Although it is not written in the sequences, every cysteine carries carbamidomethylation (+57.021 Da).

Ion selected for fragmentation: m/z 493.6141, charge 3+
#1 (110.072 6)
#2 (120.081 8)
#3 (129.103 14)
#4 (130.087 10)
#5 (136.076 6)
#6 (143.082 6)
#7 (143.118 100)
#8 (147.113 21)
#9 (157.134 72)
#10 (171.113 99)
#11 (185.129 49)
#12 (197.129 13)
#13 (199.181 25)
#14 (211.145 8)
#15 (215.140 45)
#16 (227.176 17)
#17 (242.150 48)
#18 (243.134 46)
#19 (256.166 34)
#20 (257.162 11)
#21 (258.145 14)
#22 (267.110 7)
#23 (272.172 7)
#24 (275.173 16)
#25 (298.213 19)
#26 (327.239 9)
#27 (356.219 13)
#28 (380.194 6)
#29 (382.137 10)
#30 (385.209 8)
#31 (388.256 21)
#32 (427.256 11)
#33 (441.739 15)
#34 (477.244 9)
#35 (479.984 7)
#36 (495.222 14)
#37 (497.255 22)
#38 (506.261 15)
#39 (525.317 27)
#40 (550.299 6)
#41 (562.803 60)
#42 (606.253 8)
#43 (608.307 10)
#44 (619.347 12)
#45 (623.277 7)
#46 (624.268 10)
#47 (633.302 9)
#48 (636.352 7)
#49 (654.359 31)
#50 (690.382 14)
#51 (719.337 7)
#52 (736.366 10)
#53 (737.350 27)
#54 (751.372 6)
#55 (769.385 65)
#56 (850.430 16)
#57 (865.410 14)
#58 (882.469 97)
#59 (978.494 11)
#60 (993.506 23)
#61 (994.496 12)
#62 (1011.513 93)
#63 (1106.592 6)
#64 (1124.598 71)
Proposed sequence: VAAILELDEHLQK
How sure: 99%
Alternatives: -
Mods: none | Molecular formula: C66H111N17O21 | Theoretical neutral mass: 1477.8140 Da | Intensity explained: 86% | Measured neutral mass: 1477.820 Da | Stretches of unproven order: none
Fragment matches: {"110.072": "H immonium", "129.103": "y1-H2O", "130.087": "y1-NH3", "143.082": "internal AA", "143.118": "a2", "147.113": "y1", "157.134": "internal AI-CO", "171.113": "b2", "185.129": "internal AI", "199.181": "internal IL-CO", "215.140": "internal LE-CO", "227.176": "internal IL", "242.150": "b3", "243.134": "internal LE", "256.166": "internal AAI", "257.162": "y2-H2O", "258.145": "y2-NH3", "267.110": "internal EH", "275.173": "y2", "298.213": "internal AIL", "356.219": "internal ILE", "380.194": "internal EHL", "382.137": "internal DEH", "388.256": "y3", "427.256": "internal AILE", "441.739": "y7^2", "495.222": "internal LDEH", "497.255": "y8-H2O^2", "506.261": "y8^2", "525.317": "y4", "562.803": "y9^2", "619.347": "y10^2", "636.352": "y5-H2O", "654.359": "y5", "690.382": "y12^2", "751.372": "y6-H2O", "769.385": "y6", "882.469": "y7", "993.506": "y8-H2O", "994.496": "y8-NH3", "1011.513": "y8", "1106.592": "y9-H2O", "1124.598": "y9"}

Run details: Sample source (organism): Homo sapiens. The experiment used HCD for fragmentation.